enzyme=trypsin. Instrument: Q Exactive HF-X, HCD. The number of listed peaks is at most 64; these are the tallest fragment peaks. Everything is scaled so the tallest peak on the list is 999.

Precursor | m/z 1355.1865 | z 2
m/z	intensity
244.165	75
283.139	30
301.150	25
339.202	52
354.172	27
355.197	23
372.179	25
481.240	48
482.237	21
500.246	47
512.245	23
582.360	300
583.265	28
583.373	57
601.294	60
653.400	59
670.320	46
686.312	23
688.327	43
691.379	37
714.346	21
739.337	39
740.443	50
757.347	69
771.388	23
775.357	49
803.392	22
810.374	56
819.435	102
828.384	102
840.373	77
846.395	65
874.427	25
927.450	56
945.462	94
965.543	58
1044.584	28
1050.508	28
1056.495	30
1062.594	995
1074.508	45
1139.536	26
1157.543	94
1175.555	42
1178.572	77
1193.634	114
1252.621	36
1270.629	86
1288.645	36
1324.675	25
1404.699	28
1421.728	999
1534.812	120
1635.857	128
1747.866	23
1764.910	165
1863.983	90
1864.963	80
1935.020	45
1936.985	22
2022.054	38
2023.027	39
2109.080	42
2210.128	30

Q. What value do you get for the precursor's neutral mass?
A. 2708.358 Da, the result of (m/z minus 1.00728) times 2.

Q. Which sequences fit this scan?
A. AAASAQTSSAVETLPMMPPQSAPIQPK
Estimated probability: 99%
Also possible: none

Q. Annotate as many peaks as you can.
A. 1421.728 is y13+, 1062.594 is y10+, 582.360 is y5+, 1764.910 is y16+, 1635.857 is y15+, 1534.812 is y14+, 1193.634 is y11+, 828.384 is b10-H2O+, 1157.543 is b13-H2O+, 945.462 is b11+, 1863.983 is y17+, 1270.629 is b14-H2O+, 244.165 is y2+, 757.347 is b9-H2O+, 846.395 is b10+, 601.294 is b7+, 653.400 is y6+, 965.543 is y9+, 927.450 is b11-H2O+, 339.202 is int PIQ, 775.357 is b9+, 481.240 is int PPQSA, 500.246 is b6+, 670.320 is b8-H2O+, 1935.020 is y18+, 1074.508 is b12+, 688.327 is b8+, 1175.555 is b13+, 2109.080 is y20+, 2022.054 is y19+, 1288.645 is b14+, 2210.128 is y21+, 283.139 is b4-H2O+, 1056.495 is b12-H2O+, 1404.699 is y13-NH3+, 1044.584 is y10-H2O+, 354.172 is b5-H2O+, 1324.675 is y12+, 301.150 is b4+, 355.197 is y3-NH3+, 1747.866 is y16-NH3+, 482.237 is b6-H2O+

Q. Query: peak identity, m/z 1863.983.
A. Ion y17+ is the peak at m/z 1863.983: the last 17 residues (VETLPMMPPQSAPIQPK), charge 1+.